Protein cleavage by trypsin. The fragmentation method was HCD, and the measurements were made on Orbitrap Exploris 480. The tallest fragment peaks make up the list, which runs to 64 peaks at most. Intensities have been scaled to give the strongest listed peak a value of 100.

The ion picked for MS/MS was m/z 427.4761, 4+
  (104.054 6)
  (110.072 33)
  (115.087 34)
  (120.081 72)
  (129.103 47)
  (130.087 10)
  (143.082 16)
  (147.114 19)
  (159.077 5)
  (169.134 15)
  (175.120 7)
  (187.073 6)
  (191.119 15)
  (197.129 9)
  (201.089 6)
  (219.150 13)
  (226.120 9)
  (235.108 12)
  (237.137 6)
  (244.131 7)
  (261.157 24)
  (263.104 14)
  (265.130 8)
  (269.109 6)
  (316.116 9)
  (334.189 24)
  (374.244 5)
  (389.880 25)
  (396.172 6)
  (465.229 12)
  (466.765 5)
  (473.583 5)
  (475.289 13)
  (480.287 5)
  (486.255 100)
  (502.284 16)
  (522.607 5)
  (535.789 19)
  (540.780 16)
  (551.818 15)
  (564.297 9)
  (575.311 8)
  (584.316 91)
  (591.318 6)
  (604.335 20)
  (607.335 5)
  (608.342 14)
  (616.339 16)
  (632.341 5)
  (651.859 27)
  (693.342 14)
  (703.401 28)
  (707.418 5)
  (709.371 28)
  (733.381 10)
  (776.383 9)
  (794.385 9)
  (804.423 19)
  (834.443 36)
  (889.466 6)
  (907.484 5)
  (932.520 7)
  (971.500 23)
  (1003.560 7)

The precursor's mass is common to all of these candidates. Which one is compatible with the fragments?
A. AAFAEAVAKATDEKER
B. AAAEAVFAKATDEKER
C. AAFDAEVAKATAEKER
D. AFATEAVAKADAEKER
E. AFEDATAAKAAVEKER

Candidate C. Tally of matched b and y ions: 3 for A, 2 for B, 13 for C, 4 for D and 1 for E.

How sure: 99%
Explained peaks: 175.120 y1; 632.341 y5; 733.381 y6; 804.423 y7; 932.520 y8; 466.765 y8++; 1003.560 y9; 502.284 y9++; 551.818 y10++; 616.339 y11++; 651.859 y12++; 709.371 y13++; 143.082 b2; 607.335 y11-H2O++; 115.087 a2; 226.120 int ATA-H2O; 244.131 int ATA; 316.116 int DAE; 120.081 immonium F
Probably mixed in: IPVHMVETINK, 3+, precursor 427.58. Ions: 147.114 y1; 261.157 y2; 374.244 y3; 475.289 y4; 604.335 y5; 703.401 y6; 834.443 y7; 971.500 y8